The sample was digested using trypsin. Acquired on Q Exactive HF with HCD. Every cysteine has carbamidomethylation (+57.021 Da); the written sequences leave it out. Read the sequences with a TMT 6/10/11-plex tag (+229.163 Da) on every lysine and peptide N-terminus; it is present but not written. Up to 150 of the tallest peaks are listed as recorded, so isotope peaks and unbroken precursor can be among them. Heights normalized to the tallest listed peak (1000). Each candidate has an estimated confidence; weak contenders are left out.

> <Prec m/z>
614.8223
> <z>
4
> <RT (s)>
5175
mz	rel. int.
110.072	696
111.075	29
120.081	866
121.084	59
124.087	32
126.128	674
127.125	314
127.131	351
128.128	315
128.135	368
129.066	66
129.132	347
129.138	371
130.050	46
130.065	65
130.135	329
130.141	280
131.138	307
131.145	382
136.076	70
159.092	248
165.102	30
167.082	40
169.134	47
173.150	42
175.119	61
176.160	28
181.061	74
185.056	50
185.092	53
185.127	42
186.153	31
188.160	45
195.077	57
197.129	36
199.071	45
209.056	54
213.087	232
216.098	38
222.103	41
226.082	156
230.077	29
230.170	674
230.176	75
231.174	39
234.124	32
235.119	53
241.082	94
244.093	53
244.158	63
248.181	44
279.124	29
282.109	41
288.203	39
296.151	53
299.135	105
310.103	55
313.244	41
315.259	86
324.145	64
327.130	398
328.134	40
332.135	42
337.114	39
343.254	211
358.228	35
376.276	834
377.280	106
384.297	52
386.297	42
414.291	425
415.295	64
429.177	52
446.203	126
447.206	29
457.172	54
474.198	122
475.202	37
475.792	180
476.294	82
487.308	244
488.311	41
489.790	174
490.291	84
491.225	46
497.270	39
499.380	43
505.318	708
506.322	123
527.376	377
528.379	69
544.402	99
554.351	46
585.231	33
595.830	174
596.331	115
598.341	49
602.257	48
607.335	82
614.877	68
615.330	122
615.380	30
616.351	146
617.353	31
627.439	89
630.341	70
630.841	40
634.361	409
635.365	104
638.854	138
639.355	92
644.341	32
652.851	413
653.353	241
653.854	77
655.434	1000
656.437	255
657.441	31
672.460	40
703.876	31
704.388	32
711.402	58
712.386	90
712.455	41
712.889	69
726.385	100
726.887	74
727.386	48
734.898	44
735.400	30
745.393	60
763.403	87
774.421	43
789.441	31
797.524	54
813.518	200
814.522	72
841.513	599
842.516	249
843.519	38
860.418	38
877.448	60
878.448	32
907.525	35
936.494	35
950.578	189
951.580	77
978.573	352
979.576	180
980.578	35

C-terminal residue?
Residue: lysine (K).

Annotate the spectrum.
y(1)+ = 376.276, y(2)+ = 505.318, y(3)+ = 634.361, y(4)+ = 763.403, y(5)+ = 877.448, b(1)+ = 343.254, b(2)+ = 414.291, b(3)+ = 527.376, b(4)+ = 655.434, b(5)+ = 841.513, b(6)+ = 978.573, b(6)++ = 489.790, b(8)++ = 595.830, b(9)++ = 652.851, b(10)++ = 726.385, y(2)-H2O+ = 487.308, y(2)-H2O++ = 244.158, y(3)-H2O+ = 616.351, y(4)-H2O+ = 745.393, y(5)-NH3+ = 860.418, b(9)-NH3++ = 644.341, a(1)+ = 315.259, a(2)+ = 386.297, a(3)+ = 499.380, a(4)+ = 627.439, a(5)+ = 813.518, a(6)+ = 950.578, int. PD-CO = 185.092, int. AL = 185.127, int. PD = 213.087, int. NE-CO = 216.098, int. NE-H2O = 226.082, int. DN = 230.077, int. HP = 235.119, int. NE = 244.093, int. WH-CO = 296.151, int. WH = 324.145, int. PDN = 327.130, int. PDNF = 474.198, int. PDNFQ = 602.257, imm H = 110.072, imm F = 120.081, imm W = 159.092, whole tag = 230.170, reporter ion = 126.128, reporter ion = 127.125, reporter ion = 127.131, reporter ion = 128.128, reporter ion = 128.135, reporter ion = 129.132, reporter ion = 129.138, reporter ion = 130.135, reporter ion = 130.141, reporter ion = 131.138, reporter ion = 131.145, imm H isotope = 111.075, imm F isotope = 121.084, whole tag isotope = 231.174, int. PDN isotope = 328.134, y(1)+ isotope = 377.280, b(2)+ isotope = 415.295, int. PDNF isotope = 475.202, y(2)-H2O+ isotope = 488.311, b(6)++ isotope = 490.291, y(2)+ isotope = 506.322, b(3)+ isotope = 528.379, b(8)++ isotope = 596.331, y(3)-H2O+ isotope = 617.353, y(3)+ isotope = 635.365, b(9)++ isotope = 653.353, b(9)++ 2nd isotope = 653.854, b(4)+ isotope = 656.437, b(4)+ 2nd isotope = 657.441, b(10)++ isotope = 726.887, b(10)++ 2nd isotope = 727.386, a(5)+ isotope = 814.522, b(5)+ isotope = 842.516, b(5)+ 2nd isotope = 843.519, y(5)+ isotope = 878.448, a(6)+ isotope = 951.580, b(6)+ isotope = 979.576, b(6)+ 2nd isotope = 980.578

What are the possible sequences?
LALQWHPDNFQNEEEK, probability 0.99

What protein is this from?
DnaJ homolog subfamily C member 3 (DNAJC3, Q13217), residues 417 to 432.

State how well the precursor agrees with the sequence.
Calculated m/z 614.8207 implies an error of +2.6 ppm.

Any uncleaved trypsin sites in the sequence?
There are none.